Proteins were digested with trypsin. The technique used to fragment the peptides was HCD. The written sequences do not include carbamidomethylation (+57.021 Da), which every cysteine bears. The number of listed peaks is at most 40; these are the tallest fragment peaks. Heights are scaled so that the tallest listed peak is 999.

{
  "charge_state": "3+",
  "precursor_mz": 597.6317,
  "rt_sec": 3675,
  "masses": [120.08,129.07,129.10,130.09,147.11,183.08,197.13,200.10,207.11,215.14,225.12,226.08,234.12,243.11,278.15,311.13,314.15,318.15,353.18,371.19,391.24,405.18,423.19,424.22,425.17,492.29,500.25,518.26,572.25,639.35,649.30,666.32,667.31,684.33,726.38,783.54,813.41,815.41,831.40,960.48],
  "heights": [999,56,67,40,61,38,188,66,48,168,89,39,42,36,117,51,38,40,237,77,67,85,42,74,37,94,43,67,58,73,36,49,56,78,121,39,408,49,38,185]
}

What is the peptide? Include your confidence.
- EIQAQNFFSSFTLMK, probability 0.99

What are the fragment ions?
- immonium F, 120.08
- y1-H2O, 129.10
- y1-NH3, 130.09
- y1, 147.11
- int. QA, 200.10
- a2, 215.14
- b2-H2O, 225.12
- int. QN, 243.11
- y2, 278.15
- int. AQN, 314.15
- b3-H2O, 353.18
- b3, 371.19
- y3, 391.24
- int. SSFT, 423.19
- b4-H2O, 424.22
- y4, 492.29
- y5, 639.35
- b6-H2O, 666.32
- b6, 684.33
- y6, 726.38
- y7, 813.41
- b7, 831.40
- y8, 960.48

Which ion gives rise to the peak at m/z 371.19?
m/z 371.19 is due to b3, that is, the first 3 residues (EIQ), charge 1+.

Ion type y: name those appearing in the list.
y1, y2, y3, y4, y5, y6, y7 and y8.